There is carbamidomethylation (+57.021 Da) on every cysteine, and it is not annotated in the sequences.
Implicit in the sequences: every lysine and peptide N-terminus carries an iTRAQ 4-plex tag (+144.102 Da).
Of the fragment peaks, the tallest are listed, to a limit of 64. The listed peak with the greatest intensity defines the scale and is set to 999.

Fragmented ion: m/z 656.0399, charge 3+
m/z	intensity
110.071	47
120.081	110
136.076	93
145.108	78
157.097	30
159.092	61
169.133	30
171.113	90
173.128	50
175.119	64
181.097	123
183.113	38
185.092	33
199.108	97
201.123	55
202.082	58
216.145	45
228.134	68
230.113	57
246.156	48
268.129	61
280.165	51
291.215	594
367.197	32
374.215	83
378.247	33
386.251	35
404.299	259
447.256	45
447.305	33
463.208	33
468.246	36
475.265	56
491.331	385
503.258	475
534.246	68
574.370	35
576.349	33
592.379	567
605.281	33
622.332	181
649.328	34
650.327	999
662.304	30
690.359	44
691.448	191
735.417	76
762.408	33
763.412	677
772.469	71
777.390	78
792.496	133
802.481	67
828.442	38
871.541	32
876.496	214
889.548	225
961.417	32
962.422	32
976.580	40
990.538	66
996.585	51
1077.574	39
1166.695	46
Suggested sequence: TQEFILNSPTVTSIK, probability 0.99
Chemical formula: C83[13C]6H148N20[15N]2O27
Precursor error: -2.4 ppm
Matched intensity: 81%
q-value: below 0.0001
Precursor neutral mass: 1965.098 Da
Marked peaks: 120.081 = immonium F | 145.108 = tag ion | 157.097 = int(SP-CO) | 171.113 = int(PT-CO) | 173.128 = int(TV-CO) | 181.097 = int(PT-H2O) | 183.113 = int(TV-H2O) | 185.092 = int(SP) | 199.108 = int(PT) | 201.123 = int(TV) | 202.082 = int(NS) | 228.134 = int(LN) | 246.156 = b1 | 291.215 = y1 | 374.215 = b2 | 404.299 = y2 | 475.265 = a3 | 491.331 = y3 | 503.258 = b3 | 574.370 = y4-H2O | 592.379 = y4 | 622.332 = a4 | 650.327 = b4 | 691.448 = y5 | 735.417 = a5 | 763.412 = b5 | 792.496 = y6 | 871.541 = y7-H2O | 876.496 = b6 | 889.548 = y7 | 976.580 = y8 | 990.538 = b7 | 1077.574 = b8

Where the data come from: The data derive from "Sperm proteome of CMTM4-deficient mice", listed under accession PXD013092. Source organism: Mus musculus. Experimental condition: material: sperm; itraq mix: Cmtm4 knockout and wild type. The sample was digested using trypsin. The measurements were made on Q Exactive.